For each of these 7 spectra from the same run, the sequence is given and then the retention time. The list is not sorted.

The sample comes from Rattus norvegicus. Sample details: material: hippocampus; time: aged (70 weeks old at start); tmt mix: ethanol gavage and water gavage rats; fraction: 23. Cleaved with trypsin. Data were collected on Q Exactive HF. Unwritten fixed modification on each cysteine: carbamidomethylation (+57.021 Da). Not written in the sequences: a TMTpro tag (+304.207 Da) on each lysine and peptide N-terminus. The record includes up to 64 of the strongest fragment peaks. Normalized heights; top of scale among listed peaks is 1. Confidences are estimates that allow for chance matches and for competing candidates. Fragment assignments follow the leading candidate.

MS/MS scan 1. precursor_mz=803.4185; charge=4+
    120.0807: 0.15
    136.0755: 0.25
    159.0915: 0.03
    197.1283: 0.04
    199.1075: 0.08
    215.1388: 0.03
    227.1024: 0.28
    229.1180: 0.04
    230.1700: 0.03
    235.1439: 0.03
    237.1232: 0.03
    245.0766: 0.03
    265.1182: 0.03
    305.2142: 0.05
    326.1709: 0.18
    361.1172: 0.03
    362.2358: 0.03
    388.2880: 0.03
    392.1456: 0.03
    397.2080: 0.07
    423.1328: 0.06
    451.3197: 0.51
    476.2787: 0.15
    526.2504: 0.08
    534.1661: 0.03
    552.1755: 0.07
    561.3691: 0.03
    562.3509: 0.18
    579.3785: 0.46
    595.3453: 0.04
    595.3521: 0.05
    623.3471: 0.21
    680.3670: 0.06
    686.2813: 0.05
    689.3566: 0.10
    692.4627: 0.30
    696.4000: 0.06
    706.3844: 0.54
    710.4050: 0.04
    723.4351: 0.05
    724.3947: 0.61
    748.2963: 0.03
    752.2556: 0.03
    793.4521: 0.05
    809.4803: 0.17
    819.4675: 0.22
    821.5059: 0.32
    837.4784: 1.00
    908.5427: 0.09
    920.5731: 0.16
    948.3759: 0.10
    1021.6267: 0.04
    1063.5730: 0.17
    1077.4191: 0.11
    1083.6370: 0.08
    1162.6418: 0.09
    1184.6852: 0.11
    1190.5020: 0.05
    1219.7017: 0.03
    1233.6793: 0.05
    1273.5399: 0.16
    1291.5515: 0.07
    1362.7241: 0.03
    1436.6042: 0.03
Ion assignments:
mz,ion
451.3197,y1+ +K
579.3785,y2+ +Q
692.4627,y3+ +L
821.5059,y4+ +E
920.5731,y5+ +V
1083.6370,y6+ +Y
1184.6852,y7+ +T
362.2358,b1+ +G
476.2787,b2+ +N
623.3471,b3+ +F
724.3947,b4+ +T
837.4784,b5+ +L
1063.5730,b7+ +PE
1162.6418,b8+ +V
1233.6793,b9+ +A
1362.7241,b10+ +E
561.3691,y2-H2O+
562.3509,y2-NH3+
706.3844,b4-H2O+
819.4675,b5-H2O+
595.3521,a3+
696.4000,a4+
809.4803,a5+
197.1283,int TL-H2O
199.1075,int PE-CO
215.1388,int TL
227.1024,int PE
229.1180,int EV
237.1232,int TY-CO
245.0766,int DE
265.1182,int TY
326.1709,int PEV
361.1172,int AEC
392.1456,int FDE
397.2080,int PEVA
423.1328,int CFD
526.2504,int PEVAE
552.1755,int ECFD
686.2813,int PEVAEC
120.0807,F immonium
136.0755,Y immonium
305.2142,intact tag
Top candidate: GNFTLPEVAECFDEITYVELQK
P(correct): 99%
RT: 103.7 min

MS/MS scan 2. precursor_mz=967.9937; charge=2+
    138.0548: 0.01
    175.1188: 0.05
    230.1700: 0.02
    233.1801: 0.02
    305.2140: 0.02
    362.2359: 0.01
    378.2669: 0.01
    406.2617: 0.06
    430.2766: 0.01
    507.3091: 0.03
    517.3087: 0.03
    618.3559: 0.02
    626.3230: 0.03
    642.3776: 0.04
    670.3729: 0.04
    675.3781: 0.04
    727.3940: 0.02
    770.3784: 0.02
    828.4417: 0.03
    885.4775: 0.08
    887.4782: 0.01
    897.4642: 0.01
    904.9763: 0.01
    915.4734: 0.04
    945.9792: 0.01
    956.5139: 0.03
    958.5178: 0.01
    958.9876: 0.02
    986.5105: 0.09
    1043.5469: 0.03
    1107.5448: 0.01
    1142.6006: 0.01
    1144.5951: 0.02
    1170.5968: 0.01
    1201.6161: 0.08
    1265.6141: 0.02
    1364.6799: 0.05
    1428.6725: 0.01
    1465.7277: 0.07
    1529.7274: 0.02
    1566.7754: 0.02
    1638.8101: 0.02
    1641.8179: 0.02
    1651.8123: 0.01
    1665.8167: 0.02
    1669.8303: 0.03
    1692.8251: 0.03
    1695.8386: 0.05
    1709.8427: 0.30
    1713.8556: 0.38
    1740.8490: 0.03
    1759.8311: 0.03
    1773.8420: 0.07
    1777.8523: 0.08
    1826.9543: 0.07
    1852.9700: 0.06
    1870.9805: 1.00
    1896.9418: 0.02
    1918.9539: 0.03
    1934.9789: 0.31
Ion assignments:
mz,ion
175.1188,y1+ +R
430.2766,y4+ +AAL
517.3087,y5+ +S
618.3559,y6+ +T
1107.5448,y11+
1265.6141,y13+ +GT
1428.6725,y14+ +Y
1529.7274,y15+ +T
406.2617,b1+ +T
507.3091,b2+ +T
670.3729,b3+ +Y
727.3940,b4+ +G
828.4417,b5+ +T
915.4734,b6+ +S
986.5105,b7+ +A
1170.5968,b9+ +PS
885.4775,y9-CH4SO+
956.5139,y10-CH4SO+
1043.5469,y11-CH4SO+
1144.5951,y12-CH4SO+
1201.6161,y13-CH4SO+
1364.6799,y14-CH4SO+
1465.7277,y15-CH4SO+
897.4642,b6-H2O+
378.2669,a1+
642.3776,a3+
887.4782,a6+
958.5178,a7+
1142.6006,a9+
958.9876,precursor-H2O++
1934.9789,precursor+
305.2140,intact tag
Top candidate: TTYGTSAPSM[Oxidation]TSAALR
P(correct): 99%
RT: 40.2 min

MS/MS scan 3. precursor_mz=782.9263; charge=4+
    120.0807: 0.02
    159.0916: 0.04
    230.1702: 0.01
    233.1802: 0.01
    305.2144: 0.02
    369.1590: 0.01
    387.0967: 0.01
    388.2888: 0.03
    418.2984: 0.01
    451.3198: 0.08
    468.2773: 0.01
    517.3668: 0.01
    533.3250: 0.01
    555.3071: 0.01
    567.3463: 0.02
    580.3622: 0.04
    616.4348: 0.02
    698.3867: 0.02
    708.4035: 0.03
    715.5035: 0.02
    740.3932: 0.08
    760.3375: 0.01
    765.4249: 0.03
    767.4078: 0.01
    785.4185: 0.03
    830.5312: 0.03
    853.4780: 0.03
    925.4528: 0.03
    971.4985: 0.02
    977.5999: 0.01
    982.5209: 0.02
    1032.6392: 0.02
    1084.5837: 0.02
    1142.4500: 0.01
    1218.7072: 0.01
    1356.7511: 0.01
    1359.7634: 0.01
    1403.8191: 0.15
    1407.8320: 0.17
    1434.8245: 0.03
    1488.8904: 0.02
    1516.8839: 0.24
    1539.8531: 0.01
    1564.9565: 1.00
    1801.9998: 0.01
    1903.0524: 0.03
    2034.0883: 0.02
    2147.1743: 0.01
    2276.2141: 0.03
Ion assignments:
mz,ion
451.3198,y1+ +K
580.3622,y2+ +E
740.3932,y3+ +C
853.4780,y4+ +I
982.5209,y5+ +E
468.2773,b1+ +Y
567.3463,b2+ +V
698.3867,b3+ +M
785.4185,b4+ +S
971.4985,b5+ +W
1084.5837,b6+ +I
1516.8839,b7+ +K
1801.9998,b10+ +PGM
1903.0524,b11+ +T
2034.0883,b12+ +M
2147.1743,b13+ +I
2276.2141,b14+ +E
767.4078,b4-H2O+
1488.8904,a7+
159.0916,W immonium
305.2144,intact tag
Top candidate: YVMSWIKPGMTMIEICEK
P(correct): 99%
RT: 93.3 min

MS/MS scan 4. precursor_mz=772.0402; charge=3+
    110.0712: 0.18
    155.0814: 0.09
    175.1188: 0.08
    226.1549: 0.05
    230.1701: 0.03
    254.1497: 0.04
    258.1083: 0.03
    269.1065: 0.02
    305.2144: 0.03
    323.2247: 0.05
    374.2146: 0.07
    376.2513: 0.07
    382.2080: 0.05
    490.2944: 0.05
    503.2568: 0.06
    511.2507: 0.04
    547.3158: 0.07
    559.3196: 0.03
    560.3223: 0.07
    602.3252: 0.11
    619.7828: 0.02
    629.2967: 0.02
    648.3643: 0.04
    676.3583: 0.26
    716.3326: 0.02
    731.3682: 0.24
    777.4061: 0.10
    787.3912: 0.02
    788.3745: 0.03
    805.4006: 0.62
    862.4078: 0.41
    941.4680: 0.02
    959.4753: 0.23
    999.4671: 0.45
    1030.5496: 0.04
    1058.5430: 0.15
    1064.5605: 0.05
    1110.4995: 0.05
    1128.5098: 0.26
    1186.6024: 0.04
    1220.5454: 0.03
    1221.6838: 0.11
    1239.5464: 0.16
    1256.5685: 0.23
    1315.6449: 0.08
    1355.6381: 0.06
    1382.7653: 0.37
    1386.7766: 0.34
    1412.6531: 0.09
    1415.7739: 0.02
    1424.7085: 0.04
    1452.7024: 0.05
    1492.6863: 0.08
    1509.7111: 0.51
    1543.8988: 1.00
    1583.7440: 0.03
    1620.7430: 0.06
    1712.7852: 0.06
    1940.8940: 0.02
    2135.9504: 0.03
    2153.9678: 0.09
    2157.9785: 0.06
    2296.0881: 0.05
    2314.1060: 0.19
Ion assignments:
mz,ion
175.1188,y1+ +R
374.2146,y3+ +QA
503.2568,y4+ +E
602.3252,y5+ +V
731.3682,y6+ +E
862.4078,y7+ +M
999.4671,y8+ +H
1128.5098,y9+ +E
1256.5685,y10+ +Q
1355.6381,y11+ +V
1412.6531,y12+ +G
1509.7111,y13+ +P
376.2513,b1+ +A
490.2944,b2+ +N
547.3158,b3+ +G
676.3583,b4+ +E
805.4006,b5+ +E
959.4753,b7+ +PG
1058.5430,b8+ +V
1186.6024,b9+ +Q
1315.6449,b10+ +E
1452.7024,b11+ +H
1583.7440,b12+ +M
1712.7852,b13+ +E
1940.8940,b15+ +VE
1110.4995,y9-H2O+
1239.5464,y10-NH3+
619.7828,y10-H2O++
1492.6863,y13-NH3+
1620.7430,y14-H2O+
787.3912,b5-H2O+
788.3745,b5-NH3+
941.4680,b7-H2O+
648.3643,a4+
777.4061,a5+
1030.5496,a8+
1424.7085,a11+
2314.1060,precursor+
155.0814,int PG
254.1497,int PGV
258.1083,int QE
269.1065,int HM
382.2080,int PGVQ
511.2507,int PGVQE
110.0712,H immonium
305.2144,intact tag
Top candidate: ANGEEPGVQEHMEVEQAR
P(correct): 99%
RT: 33.5 min

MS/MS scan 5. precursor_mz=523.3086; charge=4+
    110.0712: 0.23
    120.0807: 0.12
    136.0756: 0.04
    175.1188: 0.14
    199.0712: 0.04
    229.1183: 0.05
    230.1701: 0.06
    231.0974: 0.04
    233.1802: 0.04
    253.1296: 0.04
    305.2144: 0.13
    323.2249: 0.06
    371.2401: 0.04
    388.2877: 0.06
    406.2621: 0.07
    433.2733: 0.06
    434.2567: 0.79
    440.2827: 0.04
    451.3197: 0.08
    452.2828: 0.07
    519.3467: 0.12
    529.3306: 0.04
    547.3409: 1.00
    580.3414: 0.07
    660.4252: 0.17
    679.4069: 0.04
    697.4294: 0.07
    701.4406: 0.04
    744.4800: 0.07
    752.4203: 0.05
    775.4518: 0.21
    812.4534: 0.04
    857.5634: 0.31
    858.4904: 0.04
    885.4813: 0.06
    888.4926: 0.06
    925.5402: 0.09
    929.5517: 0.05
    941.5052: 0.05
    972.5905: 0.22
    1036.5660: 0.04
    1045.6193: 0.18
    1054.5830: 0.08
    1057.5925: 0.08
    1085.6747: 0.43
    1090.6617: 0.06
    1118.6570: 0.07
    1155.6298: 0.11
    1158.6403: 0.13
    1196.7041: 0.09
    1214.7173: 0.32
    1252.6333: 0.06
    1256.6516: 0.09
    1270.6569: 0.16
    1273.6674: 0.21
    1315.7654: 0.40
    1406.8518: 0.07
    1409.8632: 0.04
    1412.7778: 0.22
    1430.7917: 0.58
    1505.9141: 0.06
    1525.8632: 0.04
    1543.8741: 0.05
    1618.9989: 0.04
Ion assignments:
mz,ion
175.1188,y1+ +R
744.4800,y3+ +HK
857.5634,y4+ +L
972.5905,y5+ +D
1085.6747,y6+ +L
1214.7173,y7+ +E
1315.7654,y8+ +T
1430.7917,y9+ +D
1543.8741,y10+ +L
434.2567,b1+ +E
547.3409,b2+ +L
660.4252,b3+ +L
775.4518,b4+ +D
1196.7041,y7-H2O+
1412.7778,y9-H2O+
1525.8632,y10-H2O+
529.3306,b2-H2O+
858.4904,b5-H2O+
406.2621,a1+
519.3467,a2+
229.1183,int LD
231.0974,int TE
110.0712,H immonium
305.2144,intact tag
Top candidate: ELLDTELDLHKR
P(correct): 99%
RT: 58.5 min

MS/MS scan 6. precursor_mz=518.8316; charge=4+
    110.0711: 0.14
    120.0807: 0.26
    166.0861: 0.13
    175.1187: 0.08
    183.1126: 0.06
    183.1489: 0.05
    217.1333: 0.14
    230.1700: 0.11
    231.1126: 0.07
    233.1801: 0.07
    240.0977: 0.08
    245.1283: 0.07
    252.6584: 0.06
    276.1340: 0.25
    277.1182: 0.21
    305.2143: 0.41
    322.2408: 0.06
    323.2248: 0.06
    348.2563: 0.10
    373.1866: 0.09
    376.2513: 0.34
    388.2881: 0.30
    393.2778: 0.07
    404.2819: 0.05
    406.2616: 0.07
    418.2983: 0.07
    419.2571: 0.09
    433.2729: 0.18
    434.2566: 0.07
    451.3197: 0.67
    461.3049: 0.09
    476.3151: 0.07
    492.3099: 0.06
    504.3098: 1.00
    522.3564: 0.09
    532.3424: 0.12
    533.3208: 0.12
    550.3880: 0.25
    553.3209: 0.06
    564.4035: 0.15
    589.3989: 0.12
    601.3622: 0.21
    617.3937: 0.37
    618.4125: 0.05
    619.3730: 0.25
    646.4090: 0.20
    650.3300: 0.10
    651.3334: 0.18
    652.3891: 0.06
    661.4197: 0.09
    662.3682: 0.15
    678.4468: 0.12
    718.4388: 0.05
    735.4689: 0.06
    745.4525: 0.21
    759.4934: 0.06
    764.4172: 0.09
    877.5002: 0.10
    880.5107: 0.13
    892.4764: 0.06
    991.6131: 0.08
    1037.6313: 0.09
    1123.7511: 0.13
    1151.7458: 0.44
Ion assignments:
mz,ion
451.3197,y1+ +K
550.3880,y2+ +V
678.4468,y3+ +Q
376.2513,b1+ +A
433.2729,b2+ +G
532.3424,b3+ +V
619.3730,b4+ +S
718.4388,b5+ +V
661.4197,y3-NH3+
601.3622,b4-H2O+
348.2563,a1+
373.1866,int PFQ
120.0807,F immonium
305.2143,intact tag
Top candidate: AGVSVKPFQVK
P(correct): 99%
RT: 59.2 min

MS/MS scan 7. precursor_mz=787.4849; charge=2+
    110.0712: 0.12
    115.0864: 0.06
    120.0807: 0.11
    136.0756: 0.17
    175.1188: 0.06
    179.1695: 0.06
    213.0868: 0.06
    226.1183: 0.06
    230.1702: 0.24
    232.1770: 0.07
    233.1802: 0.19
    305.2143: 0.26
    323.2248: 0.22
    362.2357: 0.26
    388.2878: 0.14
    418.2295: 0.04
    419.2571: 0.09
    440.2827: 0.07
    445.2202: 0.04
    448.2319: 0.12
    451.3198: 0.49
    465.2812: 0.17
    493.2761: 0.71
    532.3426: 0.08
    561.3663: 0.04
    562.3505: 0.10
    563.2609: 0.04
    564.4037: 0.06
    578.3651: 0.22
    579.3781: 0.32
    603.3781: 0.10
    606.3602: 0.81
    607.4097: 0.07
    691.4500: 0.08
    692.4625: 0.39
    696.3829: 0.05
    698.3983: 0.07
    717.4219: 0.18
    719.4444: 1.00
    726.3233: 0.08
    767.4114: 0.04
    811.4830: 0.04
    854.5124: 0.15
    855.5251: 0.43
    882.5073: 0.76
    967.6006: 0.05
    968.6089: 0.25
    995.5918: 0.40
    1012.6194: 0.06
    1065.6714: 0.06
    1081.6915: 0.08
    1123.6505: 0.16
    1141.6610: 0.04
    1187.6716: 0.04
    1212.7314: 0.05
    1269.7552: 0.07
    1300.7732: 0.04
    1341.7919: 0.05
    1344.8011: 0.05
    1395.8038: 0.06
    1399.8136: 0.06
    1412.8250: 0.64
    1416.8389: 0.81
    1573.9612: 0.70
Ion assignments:
mz,ion
451.3198,y1+ +K
579.3781,y2+ +Q
692.4625,y3+ +L
855.5251,y4+ +Y
968.6089,y5+ +L
1081.6915,y6+ +I
1212.7314,y7+ +M
362.2357,b1+ +G
493.2761,b2+ +M
606.3602,b3+ +I
719.4444,b4+ +L
882.5073,b5+ +Y
995.5918,b6+ +L
1123.6505,b7+ +Q
561.3663,y2-H2O+
562.3505,y2-NH3+
465.2812,a2+
578.3651,a3+
691.4500,a4+
854.5124,a5+
967.6006,a6+
1573.9612,precursor+
136.0756,Y immonium
305.2143,intact tag
Top candidate: GMILYLQK
P(correct): 99%
RT: 78.8 min